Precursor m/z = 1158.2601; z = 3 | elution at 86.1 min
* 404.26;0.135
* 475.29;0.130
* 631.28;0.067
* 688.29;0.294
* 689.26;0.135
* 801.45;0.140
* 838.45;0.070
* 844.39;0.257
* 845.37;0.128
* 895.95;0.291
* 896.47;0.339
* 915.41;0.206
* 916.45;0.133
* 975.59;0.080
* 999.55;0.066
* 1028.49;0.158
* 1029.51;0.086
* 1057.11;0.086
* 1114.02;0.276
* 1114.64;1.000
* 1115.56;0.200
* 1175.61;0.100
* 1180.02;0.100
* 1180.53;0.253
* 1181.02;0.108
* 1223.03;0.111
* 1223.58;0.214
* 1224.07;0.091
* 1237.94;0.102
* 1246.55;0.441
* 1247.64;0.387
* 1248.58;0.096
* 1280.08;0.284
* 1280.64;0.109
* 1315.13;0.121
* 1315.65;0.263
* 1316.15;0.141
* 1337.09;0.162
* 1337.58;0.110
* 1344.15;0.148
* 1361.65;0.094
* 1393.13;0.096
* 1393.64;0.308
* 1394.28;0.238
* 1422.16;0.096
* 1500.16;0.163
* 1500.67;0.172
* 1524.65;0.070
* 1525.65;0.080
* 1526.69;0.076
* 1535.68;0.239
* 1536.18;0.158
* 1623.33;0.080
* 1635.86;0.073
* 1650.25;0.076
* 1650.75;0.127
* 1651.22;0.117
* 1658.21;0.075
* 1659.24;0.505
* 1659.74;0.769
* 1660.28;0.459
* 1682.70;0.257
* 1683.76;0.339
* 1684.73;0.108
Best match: [+304.2071]-VAPNDVVDK[+304.2071]EDSAYDAFLAGVGPAQC[+57.0215]R
Probability correct: 0.99
Mods: a TMTpro tag on the N-terminus, a TMTpro tag on K9 and carbamidomethylation on C26
Elemental formula: C139[13C]14H240N36[15N]4O49S
Calculated monoisotopic mass: 3471.7590 Da
Precursor mass error: -0.1 ppm
Intensity explained: 52%
Backbone bonds with an ion: 19 of 26
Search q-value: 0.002
Measured neutral mass: 3471.758 Da
Termini: one end was not made by the enzyme
Order not fixed by the main ion series: P3-N4, K9-E10, S12-A13, P23-C26
Peak annotations: 1246.55 -> y12; 1247.64 -> y12 isotope; 896.47 -> b11 2+; 688.29 -> y6; 1280.08 -> b18 2+; 1114.02 -> b15 2+; 1315.65 -> b19 2+; 844.39 -> y8; 1682.70 -> y16; 1180.53 -> y19 2+; 1535.68 -> y26 2+; 1394.28 -> y23 2+; 1223.58 -> b17 2+; 915.41 -> y9; 1500.16 -> y25 2+; 1337.09 -> y22 2+; 1028.49 -> y10; 1344.15 -> b20 2+; 801.45 -> b5; 689.26 -> y6 isotope; 404.26 -> b1; 916.45 -> y9 isotope; 475.29 -> b2; 845.37 -> y8 isotope; 1237.94 -> y20 2+; 1175.61 -> y11; 1393.13 -> b21 2+; 1422.16 -> b22 2+; 1361.65 -> y13; 1029.51 -> y10 isotope; 1525.65 -> y14 isotope; 1650.25 -> b26 2+; 838.45 -> b10 2+; 1524.65 -> y14; 631.28 -> y5; 999.55 -> b7

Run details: The sample comes from Streptomyces formicae. Conditions of this sample: material: whole-cell biomass; medium: SFM agar; time: 5 days growth. Proteins were digested with trypsin. Acquisition: CID on Orbitrap Eclipse. Fragment masses are of low resolution, good to about 0.5 m/z.